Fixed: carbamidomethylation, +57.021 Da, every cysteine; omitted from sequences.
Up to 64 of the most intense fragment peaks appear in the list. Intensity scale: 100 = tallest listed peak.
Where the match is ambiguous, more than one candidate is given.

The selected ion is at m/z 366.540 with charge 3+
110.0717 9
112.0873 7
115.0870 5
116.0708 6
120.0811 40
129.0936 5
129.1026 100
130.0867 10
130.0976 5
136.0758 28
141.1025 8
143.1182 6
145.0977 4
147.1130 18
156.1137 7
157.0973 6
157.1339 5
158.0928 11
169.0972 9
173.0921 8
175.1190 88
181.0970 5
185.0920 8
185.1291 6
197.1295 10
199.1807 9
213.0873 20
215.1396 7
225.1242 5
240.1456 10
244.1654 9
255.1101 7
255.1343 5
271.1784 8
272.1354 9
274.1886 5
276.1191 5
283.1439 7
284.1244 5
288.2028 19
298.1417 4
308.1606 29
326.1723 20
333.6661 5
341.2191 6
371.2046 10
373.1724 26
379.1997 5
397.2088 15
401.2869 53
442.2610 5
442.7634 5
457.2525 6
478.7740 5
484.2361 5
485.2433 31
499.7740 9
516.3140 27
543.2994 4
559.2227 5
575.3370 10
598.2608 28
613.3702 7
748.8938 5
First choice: VN(deam)RNPDLIR (prob. 0.95)
Mods: deamidation on N2 | Elemental formula: C46H80N16O15 | Monoisotopic mass: 1096.5989 Da | Intensity explained: 36% | Cleavages seen: 8 of 8 | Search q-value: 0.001 | Order not shown by the fragments: none
What each peak is: 112.09 [immonium R-NH3], 158.09 [y(1)-NH3], 175.12 [y(1)], 271.18 [y(2)-NH3], 283.14 [b(5)-NH3 2+], 288.20 [y(2)], 326.17 [PDL internal], 371.20 [b(3)], 401.29 [y(3)], 442.26 [y(7) 2+], 442.76 [y(7) 2+ 13C], 457.25 [a(4)], 485.24 [b(4)], 499.77 [y(8) 2+], 516.31 [y(4)], 613.37 [y(5)]

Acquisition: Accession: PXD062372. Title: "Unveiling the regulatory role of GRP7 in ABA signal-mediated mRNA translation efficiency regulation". The sample was obtained from Arabidopsis thaliana. Experimental condition: material: seedlings, 3 days old; strain: Col-0; genotype: pACTIN2::FLAG-eL18y transgenic; extract: anti-FLAG immunoprecipitate; method: in-gel digest, nanoLC-MS/MS Q Exactive. Protease for the digest: trypsin. The data were collected using HCD fragmentation.